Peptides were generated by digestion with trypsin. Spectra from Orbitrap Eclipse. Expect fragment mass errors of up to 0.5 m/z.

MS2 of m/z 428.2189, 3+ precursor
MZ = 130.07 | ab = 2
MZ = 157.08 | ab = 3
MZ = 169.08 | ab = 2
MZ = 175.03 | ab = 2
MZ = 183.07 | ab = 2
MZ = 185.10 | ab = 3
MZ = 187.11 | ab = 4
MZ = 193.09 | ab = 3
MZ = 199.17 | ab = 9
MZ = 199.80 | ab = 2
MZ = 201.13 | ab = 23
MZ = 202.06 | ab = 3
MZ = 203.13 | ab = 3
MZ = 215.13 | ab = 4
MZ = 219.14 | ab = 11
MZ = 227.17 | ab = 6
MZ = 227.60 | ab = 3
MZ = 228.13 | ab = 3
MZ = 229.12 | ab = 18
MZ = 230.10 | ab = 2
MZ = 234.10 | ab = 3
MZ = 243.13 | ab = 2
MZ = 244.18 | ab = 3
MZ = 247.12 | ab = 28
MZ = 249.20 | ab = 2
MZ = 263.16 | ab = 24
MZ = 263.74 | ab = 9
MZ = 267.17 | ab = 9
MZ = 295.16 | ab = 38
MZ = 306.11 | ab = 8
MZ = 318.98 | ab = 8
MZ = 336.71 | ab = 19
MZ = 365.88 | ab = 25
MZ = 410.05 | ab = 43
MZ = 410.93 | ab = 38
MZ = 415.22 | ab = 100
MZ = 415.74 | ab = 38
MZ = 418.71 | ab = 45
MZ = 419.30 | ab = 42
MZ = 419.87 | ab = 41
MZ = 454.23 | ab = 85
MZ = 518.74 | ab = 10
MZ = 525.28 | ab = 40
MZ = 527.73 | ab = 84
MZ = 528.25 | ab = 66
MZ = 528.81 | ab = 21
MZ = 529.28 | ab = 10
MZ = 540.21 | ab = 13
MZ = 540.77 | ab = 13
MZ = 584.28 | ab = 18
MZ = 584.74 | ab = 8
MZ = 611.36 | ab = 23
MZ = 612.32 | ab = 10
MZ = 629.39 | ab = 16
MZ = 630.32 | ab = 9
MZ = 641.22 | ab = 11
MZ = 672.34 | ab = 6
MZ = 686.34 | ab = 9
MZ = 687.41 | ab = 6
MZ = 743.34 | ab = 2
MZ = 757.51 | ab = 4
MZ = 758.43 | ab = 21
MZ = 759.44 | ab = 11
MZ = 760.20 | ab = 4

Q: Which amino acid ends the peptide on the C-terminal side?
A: Lysine [K].

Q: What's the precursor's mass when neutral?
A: By the relation M = (m/z − 1.00728) × 3, M is 1281.635 Da.

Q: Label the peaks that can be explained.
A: {"193.09": "b3^2+", "199.17": "y3^2+", "201.13": "a2", "227.60": "y4^2+", "229.12": "b2", "234.10": "y2", "263.16": "y5^2+", "306.11": "b5^2+", "336.71": "y6^2+", "415.22": "b7^2+", "454.23": "y4", "518.74": "y9-18^2+", "525.28": "y5 or b9^2+", "527.73": "y9^2+", "584.28": "y10^2+", "611.36": "b5", "612.32": "b5 iso1", "672.34": "y6", "758.43": "b6", "759.44": "b6 iso1"}

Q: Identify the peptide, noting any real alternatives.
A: DLRPEFAGYSK
Confidence in the match: 0.99
Other possibilities: nothing close

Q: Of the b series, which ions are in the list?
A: b2, b3, b5, b6 and b7.

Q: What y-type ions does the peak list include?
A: y2, y3, y4, y5, y6, y9 and y10.

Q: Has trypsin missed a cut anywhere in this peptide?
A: No missed cleavages.

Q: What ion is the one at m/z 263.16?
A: m/z 263.16 is identified as y5^2+, representing the last 5 residues (AGYSK), charge 2+.